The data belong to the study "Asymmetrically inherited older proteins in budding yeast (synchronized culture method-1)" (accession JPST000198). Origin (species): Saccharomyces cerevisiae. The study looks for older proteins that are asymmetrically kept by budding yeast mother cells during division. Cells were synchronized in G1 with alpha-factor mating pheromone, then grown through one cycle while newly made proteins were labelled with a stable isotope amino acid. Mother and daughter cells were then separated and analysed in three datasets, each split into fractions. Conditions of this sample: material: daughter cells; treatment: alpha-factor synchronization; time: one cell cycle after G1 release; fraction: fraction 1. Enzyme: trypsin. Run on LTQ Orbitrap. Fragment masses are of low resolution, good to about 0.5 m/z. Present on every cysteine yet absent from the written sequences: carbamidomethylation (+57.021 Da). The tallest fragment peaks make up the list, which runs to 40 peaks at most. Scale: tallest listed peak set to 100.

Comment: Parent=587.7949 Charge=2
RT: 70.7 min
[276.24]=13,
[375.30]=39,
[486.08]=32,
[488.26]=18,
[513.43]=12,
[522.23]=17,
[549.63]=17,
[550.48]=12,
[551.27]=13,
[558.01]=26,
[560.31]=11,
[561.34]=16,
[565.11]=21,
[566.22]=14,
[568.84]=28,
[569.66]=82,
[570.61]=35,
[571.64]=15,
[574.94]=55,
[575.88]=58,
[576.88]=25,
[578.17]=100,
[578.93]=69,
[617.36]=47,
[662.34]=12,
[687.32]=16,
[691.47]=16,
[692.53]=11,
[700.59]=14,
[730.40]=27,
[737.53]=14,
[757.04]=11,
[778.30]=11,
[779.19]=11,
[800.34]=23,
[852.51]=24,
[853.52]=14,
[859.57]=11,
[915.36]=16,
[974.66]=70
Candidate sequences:
1. AEDEIEIDLK: confident, 99%
Mods: none | Chemical formula: C50H83N11O21 | Theoretical neutral mass: 1173.5765 Da | Precursor mass error: -1.1 ppm | Intensity explained: 25% | Bonds covered: 7 of 9 | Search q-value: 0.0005 | Source protein: Nucleolar protein 13 (NOP13, P53883) | Position in protein: 34-43 | Protein's organism: Saccharomyces cerevisiae | Stretches of unproven order: A1-E2, L9-K10
Peak identities: y3+ 375.30, y4+ 488.26, y5+ 617.36, y6+ 730.40, y7+ 859.57, y8+ 974.66, b6+ 687.32, b7+ 800.34, b8+ 915.36